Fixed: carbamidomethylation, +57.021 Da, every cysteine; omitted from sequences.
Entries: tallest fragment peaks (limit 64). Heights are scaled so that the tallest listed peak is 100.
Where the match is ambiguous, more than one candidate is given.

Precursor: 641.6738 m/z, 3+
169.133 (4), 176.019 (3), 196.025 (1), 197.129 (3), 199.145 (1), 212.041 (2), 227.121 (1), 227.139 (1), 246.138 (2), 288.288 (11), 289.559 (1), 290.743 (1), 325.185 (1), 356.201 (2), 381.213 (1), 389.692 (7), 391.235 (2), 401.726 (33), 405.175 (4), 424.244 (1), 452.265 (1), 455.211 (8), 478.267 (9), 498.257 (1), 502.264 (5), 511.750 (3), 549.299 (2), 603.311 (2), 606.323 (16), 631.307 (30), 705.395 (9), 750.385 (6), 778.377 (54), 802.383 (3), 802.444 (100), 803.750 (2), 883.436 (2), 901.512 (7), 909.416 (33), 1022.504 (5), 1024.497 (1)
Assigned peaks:
169.13	int. VP-CO
197.13	int. VP
199.15	a2
227.14	b2
325.19	int. PVGA
356.20	b3-H2O
381.21	y3
401.73	y8 2+
405.18	int. FQE
478.27	y4
502.26	b4
549.30	y5
603.31	a5
606.32	y6
631.31	b5
705.40	y7
750.39	a6
778.38	b6
802.44	y8
901.51	y9
909.42	b7
1022.50	b8
Top candidate: [+26.0157]-LSFQEFMIVPVGAPSFK (0.90)
Monoisotopic mass: 1922.0012 Da; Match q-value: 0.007; Source protein: Enolase (ENO, Q8IJN7); Organism: Plasmodium falciparum; Order taken from the database: L1-S2, F3-Q4, S15-K17

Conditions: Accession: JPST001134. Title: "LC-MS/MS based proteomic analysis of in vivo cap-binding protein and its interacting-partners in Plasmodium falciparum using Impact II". Derived from Plasmodium falciparum 3D7. Conditions of this sample: strain: 3D7. Digestion protease: trypsin. Instrument for these spectra: impact II.